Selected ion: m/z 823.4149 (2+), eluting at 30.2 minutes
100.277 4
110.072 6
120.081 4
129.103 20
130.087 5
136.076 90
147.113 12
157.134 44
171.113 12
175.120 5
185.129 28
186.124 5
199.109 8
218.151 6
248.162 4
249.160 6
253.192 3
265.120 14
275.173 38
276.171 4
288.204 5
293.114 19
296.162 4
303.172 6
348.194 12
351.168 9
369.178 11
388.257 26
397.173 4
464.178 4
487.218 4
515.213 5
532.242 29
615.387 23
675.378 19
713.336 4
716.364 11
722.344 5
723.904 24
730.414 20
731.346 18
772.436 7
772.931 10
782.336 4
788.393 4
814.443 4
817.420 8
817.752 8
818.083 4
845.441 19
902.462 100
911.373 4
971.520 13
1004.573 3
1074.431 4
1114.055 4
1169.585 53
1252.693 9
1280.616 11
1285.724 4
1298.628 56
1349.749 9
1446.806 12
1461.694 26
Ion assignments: {"y1": 147.113, "y2": 218.151, "y3": 275.173, "y4": 388.257, "y7": 615.387, "y8": 730.414, "y9": 845.441, "y10": 902.462, "y13": 1169.585, "y14": 1298.628, "y15": 1461.694, "y15(2+)": 731.346, "b2": 185.129, "b3": 348.194, "y1-H2O": 129.103, "y1-NH3": 130.087, "y14-H2O": 1280.616, "y15-H2O(2+)": 722.344, "a2": 157.134, "GI internal": 171.113, "YE-CO internal": 265.120, "YE internal": 293.114, "EN[-17.0265]GI internal": 397.173, "immonium Y": 136.076}
Peptide call: ALYEN[-17.0265]GIGDDGGIIGAK
Confidence: more likely than not
Next best: none found
Observed mass: 1644.815 Da

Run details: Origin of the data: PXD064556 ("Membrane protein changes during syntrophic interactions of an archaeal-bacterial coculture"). Species in the dataset: Nitratidesulfovibrio vulgaris str. Hildenborough and Methanococcus maripaludis S2. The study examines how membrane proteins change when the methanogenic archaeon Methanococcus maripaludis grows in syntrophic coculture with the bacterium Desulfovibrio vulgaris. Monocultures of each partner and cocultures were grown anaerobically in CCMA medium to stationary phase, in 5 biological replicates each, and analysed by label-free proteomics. Experimental condition: material: whole cells; medium: CCMA medium, anaerobic, 37 °C; time: stationary phase. The digest was prepared with trypsin. Acquisition details: instrument Orbitrap Exploris 480, fragmentation HCD.